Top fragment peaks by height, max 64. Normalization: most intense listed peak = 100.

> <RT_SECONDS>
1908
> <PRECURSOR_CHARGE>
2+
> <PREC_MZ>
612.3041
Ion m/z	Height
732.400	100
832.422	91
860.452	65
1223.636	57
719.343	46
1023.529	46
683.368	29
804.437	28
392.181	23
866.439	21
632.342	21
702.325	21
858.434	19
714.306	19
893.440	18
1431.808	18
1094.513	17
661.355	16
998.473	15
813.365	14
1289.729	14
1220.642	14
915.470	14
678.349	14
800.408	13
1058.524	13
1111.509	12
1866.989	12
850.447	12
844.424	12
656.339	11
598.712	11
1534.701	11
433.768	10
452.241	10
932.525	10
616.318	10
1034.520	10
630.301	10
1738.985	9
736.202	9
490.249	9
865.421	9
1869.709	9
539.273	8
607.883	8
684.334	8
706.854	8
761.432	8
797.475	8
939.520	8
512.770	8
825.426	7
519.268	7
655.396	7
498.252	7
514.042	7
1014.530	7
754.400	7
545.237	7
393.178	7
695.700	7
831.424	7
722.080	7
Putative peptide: AEYQARIPEF (confidence 0.99)
Modified residues: none; Molecular formula: C56H82N14O17; Explained intensity: 43%; Cleavages seen: 7 of 9; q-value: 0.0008; Source protein: REST corepressor 3 (RCOR3, Q9P2K3); Position in protein: 5-14; Observed mass: 1222.594 Da
Fragment ions: y6 732.40 | b7 832.42 | y7 860.45 | b6 719.34 | y8 1023.53 | a7 804.44 | y3 392.18 | b6-NH3 702.33 | y5 661.36 | b9 1058.52 | internal YQAR 519.27 | b5-H2O 545.24 | y3 isotope 393.18

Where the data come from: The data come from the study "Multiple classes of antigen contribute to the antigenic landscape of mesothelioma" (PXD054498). Source organism: Homo sapiens. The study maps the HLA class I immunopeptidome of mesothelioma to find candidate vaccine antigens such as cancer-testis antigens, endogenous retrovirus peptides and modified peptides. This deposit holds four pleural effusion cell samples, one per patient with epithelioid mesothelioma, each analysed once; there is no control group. Proteolytic digestion was not part of the sample preparation. Data were collected on Bruker Daltonics timsTOF series.